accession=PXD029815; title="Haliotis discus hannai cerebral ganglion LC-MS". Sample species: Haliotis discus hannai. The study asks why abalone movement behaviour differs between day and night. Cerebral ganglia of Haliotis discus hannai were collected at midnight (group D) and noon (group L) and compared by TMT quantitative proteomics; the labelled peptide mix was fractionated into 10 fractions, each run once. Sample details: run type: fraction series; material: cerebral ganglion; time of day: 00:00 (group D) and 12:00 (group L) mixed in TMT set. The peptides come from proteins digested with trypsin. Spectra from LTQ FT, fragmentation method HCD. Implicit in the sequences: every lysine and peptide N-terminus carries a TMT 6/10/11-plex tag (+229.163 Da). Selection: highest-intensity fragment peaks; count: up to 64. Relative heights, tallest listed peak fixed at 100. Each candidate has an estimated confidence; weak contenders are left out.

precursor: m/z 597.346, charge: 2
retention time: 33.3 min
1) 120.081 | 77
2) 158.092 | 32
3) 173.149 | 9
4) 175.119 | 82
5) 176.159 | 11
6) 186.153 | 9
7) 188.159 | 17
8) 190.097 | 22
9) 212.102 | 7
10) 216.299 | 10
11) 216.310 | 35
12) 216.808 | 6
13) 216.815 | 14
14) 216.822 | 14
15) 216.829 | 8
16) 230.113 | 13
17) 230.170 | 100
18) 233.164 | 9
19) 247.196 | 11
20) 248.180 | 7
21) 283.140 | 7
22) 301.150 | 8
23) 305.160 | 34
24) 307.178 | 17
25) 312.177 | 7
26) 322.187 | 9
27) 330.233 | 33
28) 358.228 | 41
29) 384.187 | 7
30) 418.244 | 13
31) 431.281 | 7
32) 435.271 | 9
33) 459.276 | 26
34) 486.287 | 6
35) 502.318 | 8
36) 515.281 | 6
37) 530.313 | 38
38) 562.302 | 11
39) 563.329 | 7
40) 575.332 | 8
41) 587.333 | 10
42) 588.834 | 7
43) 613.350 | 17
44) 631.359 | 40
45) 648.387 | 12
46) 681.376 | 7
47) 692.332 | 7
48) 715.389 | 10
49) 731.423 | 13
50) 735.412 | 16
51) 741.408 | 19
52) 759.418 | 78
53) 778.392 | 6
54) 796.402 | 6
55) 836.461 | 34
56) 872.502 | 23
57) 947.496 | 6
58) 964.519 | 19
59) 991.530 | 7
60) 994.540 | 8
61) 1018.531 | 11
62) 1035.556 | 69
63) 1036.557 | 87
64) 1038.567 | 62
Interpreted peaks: y(1) +R (175.119), y(2) +F (322.187), y(3) +L (435.271), y(4) +Q (563.329), y(6) +AT (735.412), y(7) +T (836.461), b(1) +Q (358.228), b(2) +T (459.276), b(3) +A (530.313), b(4) +T (631.359), b(5) +Q (759.418), b(6) +L (872.502), y(1)-NH3 (158.092), y(2)-NH3 (305.160), y(3)-NH3 (418.244), b(4)-H2O (613.350), b(5)-H2O (741.408), a(1) (330.233), a(2) (431.281), a(3) (502.318), a(5) (731.423), p-NH3++ (588.834), internal-TQ-H2O (212.102), internal-TQ (230.113), internal-ATQ-H2O (283.140), internal-ATQ (301.150), imm(F) (120.081), intact tag (230.170)
Possible identities:
#1 QTATQLFR (0.99)
Modified residues: only the fixed ones
Molecular formula: C50[13C]4H89N14[15N]O15
Monoisotopic mass: 1192.6767 Da
Intensity explained: 58%
Order taken from the database: none